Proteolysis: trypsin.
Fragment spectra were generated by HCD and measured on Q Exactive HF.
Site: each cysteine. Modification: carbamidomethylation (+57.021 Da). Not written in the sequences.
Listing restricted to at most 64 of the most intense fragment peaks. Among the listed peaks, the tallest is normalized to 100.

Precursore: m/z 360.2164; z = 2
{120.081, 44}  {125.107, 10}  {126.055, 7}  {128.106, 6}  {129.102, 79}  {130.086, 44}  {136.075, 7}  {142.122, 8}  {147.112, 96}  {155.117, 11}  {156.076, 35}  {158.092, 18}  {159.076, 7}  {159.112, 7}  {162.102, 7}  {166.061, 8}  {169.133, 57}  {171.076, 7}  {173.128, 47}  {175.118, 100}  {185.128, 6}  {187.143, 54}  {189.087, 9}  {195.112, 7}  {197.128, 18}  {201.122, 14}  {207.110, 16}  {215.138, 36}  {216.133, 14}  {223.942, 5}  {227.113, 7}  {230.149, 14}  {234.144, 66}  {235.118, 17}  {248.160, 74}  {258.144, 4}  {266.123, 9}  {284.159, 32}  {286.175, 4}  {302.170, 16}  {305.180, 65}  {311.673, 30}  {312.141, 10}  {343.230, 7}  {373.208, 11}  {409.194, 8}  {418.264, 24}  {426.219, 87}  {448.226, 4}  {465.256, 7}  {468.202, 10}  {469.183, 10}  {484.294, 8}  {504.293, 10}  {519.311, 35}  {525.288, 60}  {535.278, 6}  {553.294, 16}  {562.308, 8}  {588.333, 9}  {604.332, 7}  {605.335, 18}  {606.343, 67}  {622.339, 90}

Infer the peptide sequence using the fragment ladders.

The precursor ion at m/z 360.2164 carries charge 2+, so its neutral mass is 718.418 Da.

We read the y series from the C-terminus, starting from water plus a proton (19.018):
y1 147.112: +128.094 = K
y2 234.144: +87.032 = S
y3 305.180: +71.036 = A
y4 418.264: +113.084 = L/I
y5 519.311: +101.047 = T
y6 606.343: +87.032 = S
From the final y ion to the whole peptide (MH+): 113.08 = L/I

b series, N-terminal end first, starting from the mass of a proton (1.007):
b2 201.122: +200.115 = possibly L/I + S, or T + V (order not shown)
b3 302.170: +101.048 = T

The peptide in the match is LSTLASK, at 718.423 Da by calculation. The ladders do not distinguish L from I.

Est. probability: 99%
What each peak is:
- 147.112: y1
- 234.144: y2
- 305.180: y3
- 418.264: y4
- 519.311: y5
- 606.343: y6
- 201.122: b2
- 302.170: b3
- 129.102: y1-H2O
- 130.086: y1-NH3
- 216.133: y2-H2O
- 588.333: y6-H2O
- 284.159: b3-H2O
- 173.128: a2
- 286.175: int(TLA)
- 373.208: int(STLA)